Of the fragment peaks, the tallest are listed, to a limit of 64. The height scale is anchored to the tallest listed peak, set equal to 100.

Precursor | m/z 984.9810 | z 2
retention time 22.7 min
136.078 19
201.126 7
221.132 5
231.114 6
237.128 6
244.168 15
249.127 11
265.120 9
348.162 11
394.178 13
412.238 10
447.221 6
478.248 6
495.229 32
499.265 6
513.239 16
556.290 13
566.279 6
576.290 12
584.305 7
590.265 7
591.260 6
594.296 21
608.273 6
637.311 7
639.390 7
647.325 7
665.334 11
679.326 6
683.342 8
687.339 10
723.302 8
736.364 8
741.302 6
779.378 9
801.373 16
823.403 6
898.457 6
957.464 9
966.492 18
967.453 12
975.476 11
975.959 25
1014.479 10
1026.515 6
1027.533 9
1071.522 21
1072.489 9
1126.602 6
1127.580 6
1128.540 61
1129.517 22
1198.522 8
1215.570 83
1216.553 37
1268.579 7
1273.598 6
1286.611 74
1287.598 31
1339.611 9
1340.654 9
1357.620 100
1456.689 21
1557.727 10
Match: FTYTVAASGGGGVNMGSHQK
Reliability: 99%
Close rivals: -
PTMs: none | Elemental formula: C84H129N25O28S | Theoretical neutral mass: 1967.9160 Da | Precursor error: +16.0 ppm | Explained intensity: 69% | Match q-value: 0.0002 | Source protein: Gamma-adducin (ADD3, Q9UEY8) | Organism: Homo sapiens | Cleavage: one end was not made by the enzyme
Fragment matches: {"y_3": 412.238, "y_4": 499.265, "y_5": 556.290, "y_6": 687.339, "y_7": 801.373, "y_9": 957.464, "y_10": 1014.479, "y_11": 1071.522, "y_12": 1128.540, "y_13": 1215.570, "y_13²⁺": 608.273, "y_14": 1286.611, "y_15": 1357.620, "y_15²⁺": 679.326, "y_16": 1456.689, "y_17²⁺": 779.378, "b_2": 249.127, "b_4": 513.239, "b_6": 683.342, "b_17": 1557.727, "y_13-NH3": 1198.522, "y_14-H2O": 1268.579, "y_15-H2O": 1339.611, "b_2-H2O": 231.114, "b_3-H2O": 394.178, "b_4-H2O": 495.229, "b_5-H2O": 594.296, "b_6-H2O": 665.334, "b_7-H2O": 736.364, "b_8-H2O": 823.403, "a_2": 221.132, "p-H2O²⁺": 975.959, "internal TV": 201.126, "internal TY": 265.120, "imm. Y": 136.078}

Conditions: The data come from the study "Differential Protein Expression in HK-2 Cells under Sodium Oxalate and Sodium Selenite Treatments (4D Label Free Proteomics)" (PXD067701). Species: Homo sapiens. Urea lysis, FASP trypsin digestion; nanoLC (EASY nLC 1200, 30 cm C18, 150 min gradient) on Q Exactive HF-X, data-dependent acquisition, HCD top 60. Sample details: strain: HK-2; material: cells. Digested with trypsin. MS2 fragmentation method: HCD.